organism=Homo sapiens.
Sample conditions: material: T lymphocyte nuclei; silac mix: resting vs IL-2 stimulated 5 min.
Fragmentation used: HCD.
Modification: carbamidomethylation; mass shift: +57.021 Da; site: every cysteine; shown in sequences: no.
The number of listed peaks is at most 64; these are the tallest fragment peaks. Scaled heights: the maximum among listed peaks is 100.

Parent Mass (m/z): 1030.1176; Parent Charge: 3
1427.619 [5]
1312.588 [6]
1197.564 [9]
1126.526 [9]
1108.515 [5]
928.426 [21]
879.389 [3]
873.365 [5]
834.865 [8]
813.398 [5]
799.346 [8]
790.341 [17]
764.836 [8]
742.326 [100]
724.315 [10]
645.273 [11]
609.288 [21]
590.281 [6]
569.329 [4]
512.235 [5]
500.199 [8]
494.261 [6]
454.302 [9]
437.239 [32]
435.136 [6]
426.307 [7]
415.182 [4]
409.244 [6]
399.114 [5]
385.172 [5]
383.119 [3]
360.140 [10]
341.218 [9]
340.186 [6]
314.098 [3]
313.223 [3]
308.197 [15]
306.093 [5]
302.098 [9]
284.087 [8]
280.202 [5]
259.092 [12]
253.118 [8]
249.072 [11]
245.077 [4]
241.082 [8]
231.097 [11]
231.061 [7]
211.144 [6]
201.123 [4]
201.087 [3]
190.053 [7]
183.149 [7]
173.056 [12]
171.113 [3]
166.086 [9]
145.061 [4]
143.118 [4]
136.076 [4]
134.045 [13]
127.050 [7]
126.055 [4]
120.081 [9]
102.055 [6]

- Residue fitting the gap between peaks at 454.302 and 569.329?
  A gap of 115.027 fits aspartate (D), residue mass 115.027.

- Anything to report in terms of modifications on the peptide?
  The answer is no.

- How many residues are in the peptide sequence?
  It has 30 residues.

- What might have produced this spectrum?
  {"LGLGIDEDDPTADDTSAAVTEEMPPLEGDD": 0.99}

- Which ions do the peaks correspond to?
  134.05 is y1 +D; 249.07 is y2 +D; 306.09 is y3 +G; 435.14 is y4 +E; 645.27 is y6 +PL; 742.33 is y7 +P; 873.37 is y8 +M; 171.11 is b2 +LG; 341.22 is b4 +LG; 454.30 is b5 +I; 569.33 is b6 +D; 813.40 is b8 +ED; 928.43 is b9 +D; 1126.53 is b11 +PT; 1197.56 is b12 +A; 1312.59 is b13 +D; 1427.62 is b14 +D; 231.06 is y2-H2O; 724.32 is y7-H2O; 1108.52 is b11-H2O; 143.12 is a2; 313.22 is a4; 426.31 is a5; 145.06 is int GD-CO; 173.06 is int GD; 183.15 is int PL-CO; 201.12 is int VT; 211.14 is int PL; 231.10 is int TE; 241.08 is int EE-H2O; 245.08 is int DE; 259.09 is int EE; 302.10 is int ADD; 308.20 is int PPL; 340.19 is int PLE; 360.14 is int TEE; 385.17 is int DPTA; 415.18 is int GIDE; 437.24 is int PPLE; 494.26 is int PPLEG; 500.20 is int PTADD; 512.24 is int PLEGD; 609.29 is int PPLEGD; 102.06 is imm(E)

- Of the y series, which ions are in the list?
  y1, y2, y3, y4, y6, y7 and y8.

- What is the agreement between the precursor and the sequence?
  The computed m/z is 1030.1152; the error is therefore +2.3 ppm.

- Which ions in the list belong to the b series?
  b2, b4, b5, b6, b8, b9, b11, b12, b13 and b14.

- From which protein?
  Heat shock protein HSP 90-alpha (HSP90AA1, P07900), residues 694 to 723.